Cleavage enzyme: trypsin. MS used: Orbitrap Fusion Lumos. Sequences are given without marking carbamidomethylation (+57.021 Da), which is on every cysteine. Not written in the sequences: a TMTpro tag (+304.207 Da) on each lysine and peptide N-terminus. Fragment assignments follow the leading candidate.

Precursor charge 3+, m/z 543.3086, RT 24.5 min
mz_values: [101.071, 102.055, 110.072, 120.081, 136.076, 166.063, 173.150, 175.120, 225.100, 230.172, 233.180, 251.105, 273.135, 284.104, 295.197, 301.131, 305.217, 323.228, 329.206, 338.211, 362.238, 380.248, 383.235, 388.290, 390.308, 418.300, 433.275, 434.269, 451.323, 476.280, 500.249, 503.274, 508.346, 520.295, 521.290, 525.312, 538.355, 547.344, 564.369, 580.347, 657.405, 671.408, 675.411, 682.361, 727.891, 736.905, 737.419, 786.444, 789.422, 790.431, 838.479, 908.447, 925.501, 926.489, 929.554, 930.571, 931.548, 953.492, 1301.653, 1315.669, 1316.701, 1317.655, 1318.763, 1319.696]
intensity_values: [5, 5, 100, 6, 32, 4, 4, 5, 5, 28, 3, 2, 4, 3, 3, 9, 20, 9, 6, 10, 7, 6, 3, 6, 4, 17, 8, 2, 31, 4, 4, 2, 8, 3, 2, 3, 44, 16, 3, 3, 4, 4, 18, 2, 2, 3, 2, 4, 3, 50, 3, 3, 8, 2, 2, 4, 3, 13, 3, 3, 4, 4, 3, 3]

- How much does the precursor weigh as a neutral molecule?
  Neutral mass = 3 × (m/z − 1.00728) = 1626.904 Da.

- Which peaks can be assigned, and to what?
  110.07 [immonium H]; 790.43 [b(4)]; 538.36 [y(2)]; 136.08 [immonium Y]; 451.32 [y(1)]; 305.22 [tag ion]; 418.30 [b(1)]; 547.34 [b(2)]; 953.49 [b(5)]; 338.21 [y(3)++]; 301.13 [internal YH]; 925.50 [a(5)]; 329.21 [y(3)-H2O++]; 102.06 [immonium E]; 101.07 [immonium Q]; 225.10 [internal HS]; 273.14 [internal YH-CO]; 390.31 [a(1)]; 657.41 [y(3)-H2O]; 838.48 [y(4)]

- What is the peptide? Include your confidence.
  LEQDYHSK
Est. probability: 90%

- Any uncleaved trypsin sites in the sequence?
  Zero.

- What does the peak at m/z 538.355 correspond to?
  Peak m/z 538.355 -> y(2): the last 2 residues (SK), charge 1+.

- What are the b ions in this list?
  b1, b2, b4 and b5.